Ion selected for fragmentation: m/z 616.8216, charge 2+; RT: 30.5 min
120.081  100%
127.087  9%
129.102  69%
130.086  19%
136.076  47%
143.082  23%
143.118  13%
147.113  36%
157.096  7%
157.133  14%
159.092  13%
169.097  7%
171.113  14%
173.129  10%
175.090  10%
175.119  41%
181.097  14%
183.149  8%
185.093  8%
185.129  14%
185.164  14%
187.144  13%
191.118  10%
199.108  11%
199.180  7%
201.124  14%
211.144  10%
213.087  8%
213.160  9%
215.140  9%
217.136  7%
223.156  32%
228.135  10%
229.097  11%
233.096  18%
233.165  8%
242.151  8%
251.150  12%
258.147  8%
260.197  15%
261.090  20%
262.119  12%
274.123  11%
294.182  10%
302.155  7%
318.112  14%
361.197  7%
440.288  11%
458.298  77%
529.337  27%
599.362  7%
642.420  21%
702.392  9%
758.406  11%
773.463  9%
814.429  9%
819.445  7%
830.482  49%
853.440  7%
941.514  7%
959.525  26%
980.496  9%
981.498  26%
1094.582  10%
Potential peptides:
1. AAMEGMLAPTLK - almost certain, 99%
Modified residues: none; Molecular formula: C53H93N13O16S2; Calculated monoisotopic mass: 1231.6305 Da; Precursor mass error: -1.5 ppm; Matched intensity: 38%; Bond coverage: 9 of 11; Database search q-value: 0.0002; Stretches of unproven order: P9-T10
Peak labels: 129.102 -> y1-H2O+, 130.086 -> y1-NH3+, 143.082 -> b2+, 147.113 -> y1+, 260.197 -> y2+, 274.123 -> b3+, 302.155 -> internal GML, 318.112 -> internal MEG, 440.288 -> y4-H2O+, 458.298 -> y4+, 529.337 -> y5+, 642.420 -> y6+, 773.463 -> y7+, 830.482 -> y8+, 941.514 -> y9-H2O+, 959.525 -> y9+

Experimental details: Digestion was done with trypsin. Spectra were recorded on Q Exactive HF using HCD fragmentation.